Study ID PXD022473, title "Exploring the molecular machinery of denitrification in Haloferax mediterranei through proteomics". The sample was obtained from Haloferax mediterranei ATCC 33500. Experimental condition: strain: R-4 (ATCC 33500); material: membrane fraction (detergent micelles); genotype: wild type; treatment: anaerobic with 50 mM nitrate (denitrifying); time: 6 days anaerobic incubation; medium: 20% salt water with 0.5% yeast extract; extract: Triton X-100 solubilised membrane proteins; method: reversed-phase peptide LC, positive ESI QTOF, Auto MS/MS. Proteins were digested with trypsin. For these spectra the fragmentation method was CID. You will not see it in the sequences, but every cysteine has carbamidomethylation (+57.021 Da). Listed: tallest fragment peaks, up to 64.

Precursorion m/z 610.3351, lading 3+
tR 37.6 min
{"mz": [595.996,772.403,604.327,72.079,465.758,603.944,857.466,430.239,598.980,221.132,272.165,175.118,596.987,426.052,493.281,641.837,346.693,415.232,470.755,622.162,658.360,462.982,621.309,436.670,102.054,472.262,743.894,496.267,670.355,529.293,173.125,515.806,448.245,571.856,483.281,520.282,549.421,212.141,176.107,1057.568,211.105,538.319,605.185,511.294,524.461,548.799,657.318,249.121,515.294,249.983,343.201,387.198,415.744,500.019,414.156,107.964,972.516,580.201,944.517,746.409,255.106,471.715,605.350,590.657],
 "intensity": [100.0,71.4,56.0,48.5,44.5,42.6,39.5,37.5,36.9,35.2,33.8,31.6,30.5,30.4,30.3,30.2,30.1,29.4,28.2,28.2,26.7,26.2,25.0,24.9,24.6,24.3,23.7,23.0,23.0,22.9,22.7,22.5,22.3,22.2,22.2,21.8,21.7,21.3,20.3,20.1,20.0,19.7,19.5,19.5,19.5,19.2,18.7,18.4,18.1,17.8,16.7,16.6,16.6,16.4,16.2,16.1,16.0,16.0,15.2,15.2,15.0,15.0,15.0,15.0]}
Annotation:
m/z 175.12: y(1) +R
m/z 430.24: y(4) +SAP
m/z 658.36: y(6) +GK[+43.0058]
m/z 772.40: y(7) +N
m/z 972.52: y(9) +TV
m/z 857.47: b(7)
m/z 1057.57: b(9) +TV
m/z 529.29: b(9) 2+
m/z 743.89: b(13) 2+
m/z 346.69: b(6)-H2O 2+
m/z 470.76: b(8)-H2O 2+
m/z 520.28: b(9)-H2O 2+
m/z 604.33: p-H2O 3+
m/z 387.20: GK[+43.0058]SA internal
m/z 72.08: V immonium
Rank 1: NRKPDVFTVNGK[+43.0058]SAPR
How sure: tentative, 40%
Observed mass: 1827.983 Da